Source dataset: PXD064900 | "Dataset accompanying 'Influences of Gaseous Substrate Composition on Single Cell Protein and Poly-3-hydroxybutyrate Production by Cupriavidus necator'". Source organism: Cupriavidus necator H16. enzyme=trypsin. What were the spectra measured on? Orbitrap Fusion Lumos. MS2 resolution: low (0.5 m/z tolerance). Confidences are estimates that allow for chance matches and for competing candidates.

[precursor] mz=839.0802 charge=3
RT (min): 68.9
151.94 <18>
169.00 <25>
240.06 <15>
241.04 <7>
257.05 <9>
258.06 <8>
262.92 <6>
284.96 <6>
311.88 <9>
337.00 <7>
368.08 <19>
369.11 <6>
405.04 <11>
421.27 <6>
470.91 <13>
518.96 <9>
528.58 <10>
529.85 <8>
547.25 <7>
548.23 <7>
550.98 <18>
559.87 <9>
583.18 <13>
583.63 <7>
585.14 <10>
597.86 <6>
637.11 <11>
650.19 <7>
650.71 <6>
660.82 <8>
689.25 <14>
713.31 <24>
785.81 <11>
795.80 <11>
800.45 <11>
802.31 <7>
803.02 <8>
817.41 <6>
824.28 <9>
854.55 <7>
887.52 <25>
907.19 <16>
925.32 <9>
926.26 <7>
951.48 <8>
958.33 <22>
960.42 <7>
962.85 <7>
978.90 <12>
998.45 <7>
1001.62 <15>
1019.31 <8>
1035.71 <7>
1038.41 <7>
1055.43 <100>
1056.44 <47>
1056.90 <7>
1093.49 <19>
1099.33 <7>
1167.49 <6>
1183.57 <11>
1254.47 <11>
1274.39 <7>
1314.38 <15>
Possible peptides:
#1 ADAM[+15.9949]PGPPATPAPAAQPASSPAAPTTR - 99%
Calculated mass: 2514.2173 Da
Cleavages seen: 12 of 26
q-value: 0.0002
From protein: Lipoprotein (E6A55_17565, A0AAE6DHC3)
Species: Cupriavidus necator
Observed mass: 2514.219 Da
Order not shown by the fragments: A1-M4, P5-G6, P7-A9, P11-A12, P13-A14, P21-R27
Fragment assignments:
151.94 <18> ?
169.00 <25> b(2)-H2O
240.06 <15> b(3)-H2O
241.04 <7> ?
257.05 <9> ?
258.06 <8> ?
262.92 <6> ?
284.96 <6> ?
311.88 <9> ?
337.00 <7> ?
368.08 <19> ?
369.11 <6> ?
405.04 <11> b(4)
421.27 <6> ?
470.91 <13> ?
518.96 <9> ?
528.58 <10> ?
529.85 <8> ?
547.25 <7> ?
548.23 <7> ?
550.98 <18> ?
559.87 <9> ?
583.18 <13> ?
583.63 <7> ?
585.14 <10> ?
597.86 <6> ?
637.11 <11> ?
650.19 <7> ?
650.71 <6> ?
660.82 <8> ?
689.25 <14> ?
713.31 <24> y(7)
785.81 <11> ?
795.80 <11> y(17)++
800.45 <11> y(8)
802.31 <7> ?
803.02 <8> ?
817.41 <6> ?
824.28 <9> b(9)
854.55 <7> ?
887.52 <25> y(9)
907.19 <16> b(10)-H2O
925.32 <9> b(10)
926.26 <7> ?
951.48 <8> ?
958.33 <22> y(10)
960.42 <7> ?
962.85 <7> ?
978.90 <12> y(21)++
998.45 <7> y(22)-H2O++
1001.62 <15> ?
1019.31 <8> ?
1035.71 <7> ?
1038.41 <7> y(11)-NH3
1055.43 <100> y(11)
1056.44 <47> y(11) isotope
1056.90 <7> ?
1093.49 <19> b(12)
1099.33 <7> ?
1167.49 <6> ?
1183.57 <11> y(12)
1254.47 <11> y(13)
1274.39 <7> ?
1314.38 <15> ?